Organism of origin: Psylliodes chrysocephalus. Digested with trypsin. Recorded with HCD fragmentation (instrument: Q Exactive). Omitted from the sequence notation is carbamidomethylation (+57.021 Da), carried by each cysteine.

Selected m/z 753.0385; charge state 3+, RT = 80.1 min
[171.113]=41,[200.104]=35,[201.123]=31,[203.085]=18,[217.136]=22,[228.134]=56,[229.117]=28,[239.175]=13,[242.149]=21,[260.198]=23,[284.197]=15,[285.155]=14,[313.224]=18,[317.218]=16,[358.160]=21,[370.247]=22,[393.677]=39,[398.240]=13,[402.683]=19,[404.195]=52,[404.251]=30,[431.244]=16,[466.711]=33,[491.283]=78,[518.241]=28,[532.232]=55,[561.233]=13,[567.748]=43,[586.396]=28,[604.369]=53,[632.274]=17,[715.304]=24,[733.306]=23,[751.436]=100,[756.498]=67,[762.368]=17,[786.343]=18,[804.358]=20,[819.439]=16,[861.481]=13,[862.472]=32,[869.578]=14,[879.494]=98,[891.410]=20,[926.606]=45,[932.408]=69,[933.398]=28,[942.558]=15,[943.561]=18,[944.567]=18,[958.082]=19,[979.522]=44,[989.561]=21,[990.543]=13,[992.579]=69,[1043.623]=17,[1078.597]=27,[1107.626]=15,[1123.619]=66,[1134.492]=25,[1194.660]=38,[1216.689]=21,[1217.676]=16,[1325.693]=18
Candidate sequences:
1. VAM(ox)QDATAQMAMLQFISSGLK (confident, 99%)
Theoretical neutral mass: 2256.0952 Da; Mass error: -0.7 ppm; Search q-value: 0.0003; Species: Psylliodes chrysocephalus; Measured neutral mass: 2256.094 Da; Order not fixed by the main ion series: V1-A2, M3-D5, T7-A8, L20-K21
Labelled peaks:
  171.113 b2
  200.104 internal-AQ
  201.123 internal-IS
  203.085 internal-MA
  242.149 internal-LQ
  260.198 y2
  317.218 y3
  404.251 y4
  431.244 y8-H2O^2
  491.283 y5
  561.233 b5
  604.369 y6
  632.274 b6
  715.304 b7-H2O
  751.436 y7
  786.343 b8-H2O
  804.358 b8
  861.481 y8-H2O
  862.472 y8-NH3
  879.494 y8
  932.408 b9
  992.579 y9
  1123.619 y10
  1134.492 b11
  1194.660 y11
  1325.693 y12